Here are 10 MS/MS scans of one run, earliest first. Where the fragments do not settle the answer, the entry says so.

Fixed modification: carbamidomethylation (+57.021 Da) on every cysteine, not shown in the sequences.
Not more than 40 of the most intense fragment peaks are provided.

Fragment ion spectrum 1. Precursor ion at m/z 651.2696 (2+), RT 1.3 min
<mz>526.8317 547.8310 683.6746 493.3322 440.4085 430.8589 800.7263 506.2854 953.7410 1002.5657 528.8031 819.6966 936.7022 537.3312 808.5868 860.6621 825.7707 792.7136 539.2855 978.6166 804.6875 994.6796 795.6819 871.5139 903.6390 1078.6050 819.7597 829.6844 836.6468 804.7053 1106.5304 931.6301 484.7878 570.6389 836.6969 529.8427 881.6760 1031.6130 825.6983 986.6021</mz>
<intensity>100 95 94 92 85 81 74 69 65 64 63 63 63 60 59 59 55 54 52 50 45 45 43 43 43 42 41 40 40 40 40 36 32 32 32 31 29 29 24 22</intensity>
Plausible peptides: none found

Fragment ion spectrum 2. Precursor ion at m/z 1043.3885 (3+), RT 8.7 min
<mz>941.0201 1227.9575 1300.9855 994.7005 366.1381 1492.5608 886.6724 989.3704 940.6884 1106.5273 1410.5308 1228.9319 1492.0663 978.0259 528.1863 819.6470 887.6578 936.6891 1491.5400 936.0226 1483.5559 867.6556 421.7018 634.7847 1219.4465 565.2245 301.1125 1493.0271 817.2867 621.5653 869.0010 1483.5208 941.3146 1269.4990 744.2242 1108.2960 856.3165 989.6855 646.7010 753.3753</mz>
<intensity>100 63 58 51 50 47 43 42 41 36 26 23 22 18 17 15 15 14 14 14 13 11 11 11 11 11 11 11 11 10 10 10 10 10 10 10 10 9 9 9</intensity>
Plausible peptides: none found

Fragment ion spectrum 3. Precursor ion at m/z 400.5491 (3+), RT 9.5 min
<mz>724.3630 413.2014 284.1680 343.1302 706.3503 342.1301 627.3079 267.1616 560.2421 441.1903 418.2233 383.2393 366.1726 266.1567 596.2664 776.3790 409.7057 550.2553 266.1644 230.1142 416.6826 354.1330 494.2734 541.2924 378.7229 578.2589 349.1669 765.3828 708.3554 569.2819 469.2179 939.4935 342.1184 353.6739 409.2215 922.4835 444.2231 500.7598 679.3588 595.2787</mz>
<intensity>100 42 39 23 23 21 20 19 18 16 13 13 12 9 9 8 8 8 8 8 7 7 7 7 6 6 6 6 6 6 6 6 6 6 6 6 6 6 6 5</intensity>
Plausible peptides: none found

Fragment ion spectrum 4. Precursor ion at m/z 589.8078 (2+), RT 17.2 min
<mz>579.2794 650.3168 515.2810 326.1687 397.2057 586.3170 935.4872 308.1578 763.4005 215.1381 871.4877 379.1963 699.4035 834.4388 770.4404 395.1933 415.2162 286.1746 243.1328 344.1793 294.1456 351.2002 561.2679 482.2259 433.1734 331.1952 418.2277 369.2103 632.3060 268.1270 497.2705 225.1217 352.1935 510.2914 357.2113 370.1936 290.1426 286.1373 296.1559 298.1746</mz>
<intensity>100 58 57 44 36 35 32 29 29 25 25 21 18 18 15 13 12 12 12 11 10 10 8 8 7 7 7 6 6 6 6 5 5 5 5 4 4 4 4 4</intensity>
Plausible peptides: no reliable match
Several fragments fit a peptide of similar m/z: EITALAPSTM(ox)K (2+), giving b2 243.13, y2 294.15, b3 344.18, y3 395.19, b4 415.22, y4 482.23, y5 579.28, y6 650.32, y7 763.40, y8 834.44, y9 935.49

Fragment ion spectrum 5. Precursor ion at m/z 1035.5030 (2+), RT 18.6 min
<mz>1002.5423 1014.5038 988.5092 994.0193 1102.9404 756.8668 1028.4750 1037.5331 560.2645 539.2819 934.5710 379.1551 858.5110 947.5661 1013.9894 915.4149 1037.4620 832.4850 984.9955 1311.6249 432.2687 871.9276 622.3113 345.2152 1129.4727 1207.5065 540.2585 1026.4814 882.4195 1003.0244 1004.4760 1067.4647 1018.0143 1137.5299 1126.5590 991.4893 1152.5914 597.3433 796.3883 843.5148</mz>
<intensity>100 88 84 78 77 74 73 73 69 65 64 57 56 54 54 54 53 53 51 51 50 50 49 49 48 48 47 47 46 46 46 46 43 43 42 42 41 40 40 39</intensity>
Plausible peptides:
1) TEVVETTQVYTEEETRR, 0.60
2) GGSEGGCPRGLPVRCGQAVR, 0.05
More than one sequence is compatible with the scan.
Peak annotations (first sequence):
432.27: y3
756.87: y12^2
985.00: y16^2
540.26: b5-H2O
1026.48: precursor-H2O^2

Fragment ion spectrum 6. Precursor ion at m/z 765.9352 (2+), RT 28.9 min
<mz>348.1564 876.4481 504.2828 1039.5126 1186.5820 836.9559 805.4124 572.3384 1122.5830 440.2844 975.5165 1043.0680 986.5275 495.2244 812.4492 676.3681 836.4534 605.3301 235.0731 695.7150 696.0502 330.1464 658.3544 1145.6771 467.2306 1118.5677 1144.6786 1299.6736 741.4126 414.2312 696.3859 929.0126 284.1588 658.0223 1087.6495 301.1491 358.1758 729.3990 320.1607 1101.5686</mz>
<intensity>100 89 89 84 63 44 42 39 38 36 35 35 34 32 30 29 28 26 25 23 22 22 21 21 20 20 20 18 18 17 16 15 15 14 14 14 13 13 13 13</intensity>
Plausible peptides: no confident match

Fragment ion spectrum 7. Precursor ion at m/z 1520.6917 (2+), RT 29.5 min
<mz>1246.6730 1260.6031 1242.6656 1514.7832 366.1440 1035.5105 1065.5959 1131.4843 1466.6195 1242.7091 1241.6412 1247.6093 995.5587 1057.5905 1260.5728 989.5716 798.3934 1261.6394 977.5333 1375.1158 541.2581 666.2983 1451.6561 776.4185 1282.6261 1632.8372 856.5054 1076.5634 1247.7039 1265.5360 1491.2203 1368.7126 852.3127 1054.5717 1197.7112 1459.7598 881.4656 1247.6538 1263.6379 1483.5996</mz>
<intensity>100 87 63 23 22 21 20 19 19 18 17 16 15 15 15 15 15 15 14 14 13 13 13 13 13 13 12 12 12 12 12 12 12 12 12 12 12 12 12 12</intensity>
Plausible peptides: none found

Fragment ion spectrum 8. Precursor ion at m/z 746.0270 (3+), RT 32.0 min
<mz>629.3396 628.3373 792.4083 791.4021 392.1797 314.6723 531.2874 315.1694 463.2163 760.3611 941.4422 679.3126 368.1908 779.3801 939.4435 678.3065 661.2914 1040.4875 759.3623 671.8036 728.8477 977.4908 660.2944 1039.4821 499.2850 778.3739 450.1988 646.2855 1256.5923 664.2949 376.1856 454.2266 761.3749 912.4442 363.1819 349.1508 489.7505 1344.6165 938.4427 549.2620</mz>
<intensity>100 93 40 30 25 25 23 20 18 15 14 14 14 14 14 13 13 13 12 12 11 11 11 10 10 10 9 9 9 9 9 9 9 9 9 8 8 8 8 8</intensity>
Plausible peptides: not identified

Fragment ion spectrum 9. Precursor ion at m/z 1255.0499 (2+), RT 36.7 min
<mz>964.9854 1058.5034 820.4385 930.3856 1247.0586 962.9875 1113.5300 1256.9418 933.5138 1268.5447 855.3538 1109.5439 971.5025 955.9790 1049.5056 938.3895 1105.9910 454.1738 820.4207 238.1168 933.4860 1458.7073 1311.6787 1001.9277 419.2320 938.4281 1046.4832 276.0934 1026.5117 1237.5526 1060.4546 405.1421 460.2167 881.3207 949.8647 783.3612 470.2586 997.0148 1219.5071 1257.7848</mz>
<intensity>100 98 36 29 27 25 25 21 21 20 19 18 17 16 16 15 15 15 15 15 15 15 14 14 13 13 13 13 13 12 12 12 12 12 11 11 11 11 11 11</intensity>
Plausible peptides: no peptide assigned

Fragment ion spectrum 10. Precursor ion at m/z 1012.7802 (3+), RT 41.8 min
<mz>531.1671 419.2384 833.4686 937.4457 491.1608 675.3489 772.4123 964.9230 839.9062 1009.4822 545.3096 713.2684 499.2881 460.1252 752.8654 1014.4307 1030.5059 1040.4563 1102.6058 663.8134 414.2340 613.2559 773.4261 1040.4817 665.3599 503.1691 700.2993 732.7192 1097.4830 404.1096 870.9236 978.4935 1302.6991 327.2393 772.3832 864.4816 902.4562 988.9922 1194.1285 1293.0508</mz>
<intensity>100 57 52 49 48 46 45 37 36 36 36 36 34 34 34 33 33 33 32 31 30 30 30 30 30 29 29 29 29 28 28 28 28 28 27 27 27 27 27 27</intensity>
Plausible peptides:
1) (pyro)-QCMGAVTLNPAADSFDISCNEPGAQPFR, 0.60
Peak annotations:
419.24: y3
675.35: y6
772.41: y7
460.13: b4
531.17: b5
713.27: b7-H2O
503.17: a5

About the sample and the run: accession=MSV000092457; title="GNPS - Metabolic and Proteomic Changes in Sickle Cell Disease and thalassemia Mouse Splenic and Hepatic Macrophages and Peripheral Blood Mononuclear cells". Sample origin: Mus musculus. Recorded for this sample: material: spleen macrophages; health: beta-thalassemia; genotype: Hbbth3/+ (heterozygous beta1/beta2 globin deletion). Protein digestion was performed with trypsin. Spectra were acquired on timsTOF Pro 2.